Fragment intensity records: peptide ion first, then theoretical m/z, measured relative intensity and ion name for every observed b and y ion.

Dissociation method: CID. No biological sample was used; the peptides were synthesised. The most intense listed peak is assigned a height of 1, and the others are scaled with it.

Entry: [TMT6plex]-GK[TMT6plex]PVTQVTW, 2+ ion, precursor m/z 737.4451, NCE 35
<peaks>
306.145|0.04 y2
420.789|0.05 b4++
471.313|0.08 b5++
535.342|0.46 b6++
584.876|1.00 b7++
594.353|0.01 y8++
634.320|0.01 y5
635.400|0.55 b8++
644.450|0.25 b2
830.441|0.04 y7
840.571|0.06 b4
941.618|0.03 b5
1069.677|0.04 b6
1168.745|0.06 b7
</peaks>

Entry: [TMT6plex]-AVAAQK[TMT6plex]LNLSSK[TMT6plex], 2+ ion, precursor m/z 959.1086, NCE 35
<peaks>
301.207|0.43 b1
376.276|0.52 y1
400.276|0.62 b2
463.308|0.32 y2
471.313|0.59 b3
514.337|0.15 b6++
542.350|0.32 b4
550.340|0.66 y3
570.879|0.09 b7++
627.900|0.28 b8++
663.424|0.58 y4
670.409|0.17 b5
684.442|0.39 b9++
688.437|0.35 y8++
723.956|0.16 y9++
727.958|0.23 b10++
759.474|0.41 y10++
771.474|0.33 b11++
777.467|0.66 y5
809.009|1.00 y11++
890.551|0.91 y6
1027.666|0.75 b6
1140.750|0.63 b7
1247.809|0.40 y7
1254.793|0.55 b8
1367.877|0.53 b9
1375.867|0.18 y8
1446.904|0.43 y9
1454.910|0.22 b10
1517.942|0.59 y10
1541.942|0.13 b11
1617.010|0.36 y11
</peaks>

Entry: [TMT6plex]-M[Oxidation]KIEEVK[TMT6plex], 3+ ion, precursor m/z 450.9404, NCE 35
<peaks>
188.642|0.02 y1++
238.176|0.03 y2++
253.154|0.02 b2++
302.697|0.01 y3++
309.696|0.09 b3++
367.218|0.02 y4++
374.217|0.12 b4++
376.276|1.00 y1
377.206|0.22 b1
423.760|0.42 y5++
438.739|0.10 b5++
475.344|0.46 y2
487.808|0.03 y6++
488.273|0.14 b6++
505.301|0.13 b2
604.387|0.35 y3
618.385|0.09 b3
733.429|0.15 y4
747.427|0.03 b4
</peaks>

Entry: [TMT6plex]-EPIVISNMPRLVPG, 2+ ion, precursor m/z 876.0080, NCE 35
<peaks>
359.213|0.29 b1
442.245|0.04 y8++
456.266|0.03 b2
541.346|0.05 y5
542.303|0.02 y10++
569.350|0.11 b3
591.837|0.01 y11++
638.398|0.09 y6
648.379|0.02 y12++
668.418|0.16 b4
683.889|0.17 b10++
696.905|0.03 y13++
740.431|0.17 b11++
769.439|0.06 y7
781.502|0.19 b5
789.966|1.00 b12++
838.492|0.08 b13++
883.482|0.06 y8
970.514|0.18 y9
982.577|0.06 b7
1083.598|0.17 y10
1113.618|0.11 b8
1182.666|0.09 y11
1295.750|0.02 y12
1392.803|0.56 y13
1578.924|0.03 b12
</peaks>

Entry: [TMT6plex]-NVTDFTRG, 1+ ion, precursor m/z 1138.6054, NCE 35
<peaks>
333.188|0.01 y3
344.213|0.06 b1
443.282|0.12 b2
480.257|1.00 y4
544.329|0.11 b3
595.283|0.07 y5
659.356|0.78 b4
696.331|0.04 y6
795.400|0.08 y7
806.425|0.26 b5
907.472|0.19 b6
1063.573|0.49 b7
</peaks>

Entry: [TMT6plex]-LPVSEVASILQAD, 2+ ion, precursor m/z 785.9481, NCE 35
<peaks>
333.140|0.14 y3
343.254|0.21 b1
446.225|0.50 y4
539.375|0.14 b3
559.309|0.14 y5
626.407|0.21 b4
646.341|1.00 y6
717.378|0.21 y7
755.450|0.79 b5
816.446|0.07 y8
854.518|0.29 b6
925.556|0.43 b7
1012.588|0.29 b8
1032.521|0.07 y10
1125.672|0.79 b9
1228.642|0.29 y12
1238.756|0.57 b10
</peaks>

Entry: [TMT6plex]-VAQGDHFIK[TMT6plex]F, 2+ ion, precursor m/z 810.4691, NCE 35
<peaks>
329.239|0.21 b1
400.276|0.18 b2
419.224|0.02 b6++
492.759|0.05 b7++
523.344|0.34 y2
528.334|0.16 b3
549.301|0.01 b8++
585.356|0.09 b4
610.835|0.01 y8++
636.428|0.19 y3
646.353|0.19 y9++
700.383|1.00 b5
783.497|0.18 y4
837.442|0.08 b6
920.556|0.61 y5
984.510|0.11 b7
1035.583|0.04 y6
1092.604|0.10 y7
1097.594|0.11 b8
1220.662|0.01 y8
1291.700|0.09 y9
</peaks>

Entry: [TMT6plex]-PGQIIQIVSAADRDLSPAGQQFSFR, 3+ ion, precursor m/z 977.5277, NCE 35
<peaks>
322.187|0.01 y2
384.244|0.02 b2
406.706|0.01 y6++
409.219|0.02 y3
435.217|0.01 y7++
512.303|0.13 b3
519.262|0.03 y9++
556.288|0.06 y4
562.778|0.04 y10++
619.320|0.04 y11++
625.387|0.16 b4
676.833|0.07 y12++
684.346|0.07 y5
738.471|0.15 b5
754.884|1.00 y13++
789.962|0.17 b13++
812.405|0.16 y6
847.475|0.76 b14++
866.530|0.26 b6
869.426|0.12 y7
883.434|0.11 y16++
904.017|0.22 b15++
926.950|0.12 y17++
940.464|0.13 y8
947.533|0.42 b16++
979.614|0.04 b7
996.060|0.06 b17++
1031.578|0.07 b18++
1033.027|0.09 y19++
1037.516|0.23 y9
1060.089|0.07 b19++
1078.682|0.16 b8
1097.056|0.06 y20++
1124.548|0.20 y10
1153.598|0.20 y21++
1165.714|0.05 b9
1188.148|0.04 b21++
1210.140|0.04 y22++
1236.751|0.07 b10
1237.632|0.30 y11
1261.682|0.07 b22++
1274.169|0.03 y23++
1302.680|0.08 y24++
1305.198|0.04 b23++
1307.788|0.07 b11
1352.659|0.23 y12
1378.732|0.20 b24++
1422.815|0.23 b12
1508.760|0.05 y13
1578.917|0.03 b13
1694.824|0.02 y15
</peaks>

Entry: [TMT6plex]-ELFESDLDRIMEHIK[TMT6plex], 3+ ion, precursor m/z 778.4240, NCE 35
<peaks>
359.213|0.10 b1
376.276|0.34 y1
378.234|0.01 y4++
443.755|0.05 y5++
472.297|0.08 b2
489.360|0.15 y2
500.297|0.04 y6++
578.347|0.47 y7++
619.365|0.10 b3
626.419|0.25 y3
635.861|0.04 y8++
667.843|0.12 b9++
692.403|1.00 y9++
724.385|0.07 b10++
748.408|0.19 b4
749.916|0.17 y10++
755.461|0.13 y4
789.905|0.05 b11++
793.432|0.22 y11++
835.440|0.02 b5
854.427|0.33 b12++
857.953|0.21 y12++
886.502|0.06 y5
922.956|0.27 b13++
931.488|0.16 y13++
950.467|0.47 b6
979.498|0.11 b14++
988.030|0.11 y14++
999.586|0.07 y6
1063.551|0.03 b7
1155.687|0.01 y7
1178.578|0.22 b8
1383.798|0.02 y9
</peaks>

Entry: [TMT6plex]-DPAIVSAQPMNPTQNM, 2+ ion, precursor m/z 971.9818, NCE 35
<peaks>
345.197|0.04 b1
442.250|0.01 b2
513.287|0.03 b3
590.260|0.10 y5
626.371|0.12 b4
704.303|0.08 y6
725.440|0.23 b5
812.472|0.04 b6
883.509|0.19 b7
932.396|0.87 y8
1011.567|1.00 b8
1060.455|0.17 y9
1131.492|0.03 y10
1218.524|0.19 y11
1239.661|0.13 b10
1317.593|0.10 y12
1353.703|0.17 b11
1430.677|0.02 y13
1598.766|0.02 y15
1679.862|0.01 b14
</peaks>

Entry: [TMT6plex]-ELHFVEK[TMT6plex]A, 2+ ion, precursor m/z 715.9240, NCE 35
<peaks>
359.213|0.51 b1
428.250|0.01 b5++
447.313|0.43 y2
472.297|0.51 b2
480.279|0.07 y6++
492.771|0.01 b6++
536.821|0.06 y7++
576.355|0.39 y3
609.356|0.56 b3
671.400|1.00 b7++
675.424|0.58 y4
756.424|0.45 b4
822.492|0.76 y5
855.493|0.27 b5
959.551|0.72 y6
984.535|0.34 b6
1072.635|0.37 y7
</peaks>

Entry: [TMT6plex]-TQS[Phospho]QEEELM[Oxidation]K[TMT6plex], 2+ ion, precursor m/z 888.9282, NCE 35
<peaks>
331.218|0.26 b1
376.276|0.66 y1
459.276|0.84 b2
523.311|0.31 y2
576.294|0.03 y7++
626.275|0.05 b3
636.395|0.67 y3
659.794|0.06 y8++
723.823|0.03 y9++
754.333|0.06 b4
765.438|0.79 y4
894.480|0.24 y5
1012.419|0.44 b6
1023.523|0.52 y6
1141.461|0.62 b7
1151.582|1.00 y7
1254.545|0.47 b8
1318.580|0.22 y8
1401.581|0.31 b9
1446.639|0.02 y9
</peaks>

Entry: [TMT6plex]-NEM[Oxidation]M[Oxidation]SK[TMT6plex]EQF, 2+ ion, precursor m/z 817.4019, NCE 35
<peaks>
344.213|0.17 b1
473.256|0.50 b2
606.312|0.38 b6++
620.291|0.10 b3
670.833|0.95 b7++
734.862|1.00 b8++
767.327|0.12 b4
780.445|0.12 y4
854.359|0.05 b5
867.477|0.14 y5
1014.513|0.10 y6
1161.548|0.14 y7
1211.616|0.02 b6
1290.591|0.07 y8
1340.659|0.12 b7
</peaks>